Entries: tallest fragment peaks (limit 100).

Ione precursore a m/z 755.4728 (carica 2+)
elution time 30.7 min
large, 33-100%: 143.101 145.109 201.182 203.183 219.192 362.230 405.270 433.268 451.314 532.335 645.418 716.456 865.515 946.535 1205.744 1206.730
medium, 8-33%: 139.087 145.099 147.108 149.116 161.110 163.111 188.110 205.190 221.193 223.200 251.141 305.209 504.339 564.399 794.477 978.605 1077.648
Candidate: [+304.2054]-GAVIATELK[+304.2054]
Assignment confidence: 99%
Bonds covered: 7 of 8; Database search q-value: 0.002; Observed mass: 1508.931 Da; Stretches of unproven order: T6-E7
Explained peaks: 532.335 -> b3, 433.268 -> b2, 362.230 -> b1, 645.418 -> b4, 405.270 -> a2, 451.314 -> y1, 716.456 -> b5, 946.535 -> b7, 865.515 -> y5, 305.209 -> intact tag, 504.339 -> a3, 978.605 -> y6, 794.477 -> y4, 564.399 -> y2

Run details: Protease: trypsin. The instrument was Q Exactive.